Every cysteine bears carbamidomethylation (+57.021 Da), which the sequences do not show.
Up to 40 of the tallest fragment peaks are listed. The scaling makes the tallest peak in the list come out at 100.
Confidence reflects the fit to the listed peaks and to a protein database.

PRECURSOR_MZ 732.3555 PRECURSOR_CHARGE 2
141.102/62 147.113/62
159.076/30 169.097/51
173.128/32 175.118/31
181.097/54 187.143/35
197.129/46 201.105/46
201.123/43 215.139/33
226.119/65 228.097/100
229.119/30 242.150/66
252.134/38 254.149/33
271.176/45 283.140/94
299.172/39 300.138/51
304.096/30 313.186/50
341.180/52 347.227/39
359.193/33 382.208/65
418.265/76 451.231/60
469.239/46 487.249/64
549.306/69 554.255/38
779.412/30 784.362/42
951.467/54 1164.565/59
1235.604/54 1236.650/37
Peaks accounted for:
147.11  y1
201.11  a2
226.12  int(PAG)
283.14  int(PAGG)
300.14  b3
304.10  int(GDM)
347.23  y3
382.21  int(PAGGV)
418.27  y4
549.31  y5
779.41  y7
951.47  y9
1164.57  y12
1235.60  y13
Assignment: MPAGGVGDMVMATVK
Confidence: 0.99
Modified residues: none
Calculated mass: 1462.6982 Da
Explained intensity: 40%
Backbone bonds with an ion: 8 of 14
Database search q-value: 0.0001
Source protein: 60S ribosomal protein L23-B (MMYC01_205454, A0A175W000)
Organism: Madurella mycetomatis
Measured neutral mass: 1462.696 Da
Order not fixed by the main ion series: M1-P2, G4-V6, G7-D8, M9-V10, T13-V14

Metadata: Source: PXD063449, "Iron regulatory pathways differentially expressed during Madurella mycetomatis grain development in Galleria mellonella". Taxon: Madurella mycetomatis. Conditions of this sample: strain: MM55; material: mycelia; treatment: iron limitation; time: 7 days; medium: iron-deplete yeast nitrogen base with glucose and glutamine, pH 6.5; extract: SDS lysate, FASP tryptic digest. Proteins were subjected to digestion with trypsin. MS/MS on Q Exactive, fragmentation by HCD.